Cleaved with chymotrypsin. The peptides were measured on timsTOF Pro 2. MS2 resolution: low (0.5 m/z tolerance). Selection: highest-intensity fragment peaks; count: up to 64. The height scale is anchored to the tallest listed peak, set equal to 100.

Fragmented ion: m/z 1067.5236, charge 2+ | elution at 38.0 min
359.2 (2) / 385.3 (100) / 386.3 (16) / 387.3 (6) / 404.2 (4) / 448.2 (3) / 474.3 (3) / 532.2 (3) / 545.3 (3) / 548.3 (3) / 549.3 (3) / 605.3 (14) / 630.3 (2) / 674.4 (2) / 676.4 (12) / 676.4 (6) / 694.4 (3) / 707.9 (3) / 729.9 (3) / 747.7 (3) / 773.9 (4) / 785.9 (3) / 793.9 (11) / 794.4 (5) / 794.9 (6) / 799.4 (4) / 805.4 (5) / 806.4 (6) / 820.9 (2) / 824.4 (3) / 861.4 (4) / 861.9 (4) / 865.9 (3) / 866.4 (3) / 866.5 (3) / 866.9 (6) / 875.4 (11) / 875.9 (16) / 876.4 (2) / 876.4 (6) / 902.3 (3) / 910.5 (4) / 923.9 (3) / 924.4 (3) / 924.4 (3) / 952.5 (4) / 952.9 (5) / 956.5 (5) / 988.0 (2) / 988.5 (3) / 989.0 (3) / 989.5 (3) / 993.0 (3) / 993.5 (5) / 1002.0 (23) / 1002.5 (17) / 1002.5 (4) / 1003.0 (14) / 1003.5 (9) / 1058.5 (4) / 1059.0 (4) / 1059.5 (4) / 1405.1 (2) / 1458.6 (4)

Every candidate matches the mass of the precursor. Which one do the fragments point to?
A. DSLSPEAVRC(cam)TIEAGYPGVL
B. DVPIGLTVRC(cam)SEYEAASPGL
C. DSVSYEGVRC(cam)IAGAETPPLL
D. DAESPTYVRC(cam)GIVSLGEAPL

A, namely DSLSPEAVRC(cam)TIEAGYPGVL. Matching the b and y ions to the spectrum gives 14 for A, 2 for B, 2 for C and 4 for D.

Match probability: 99%
Fragment ions: 385.3 (y4); 386.3 (y4 13C); 548.3 (y5); 605.3 (y6); 676.4 (y7); 793.9 (b15^2+); 799.4 (b8); 805.4 (y8); 875.4 (b16^2+); 1002.0 (b19^2+); 1058.5 (precursor-H2O^2+); 1458.6 (b13)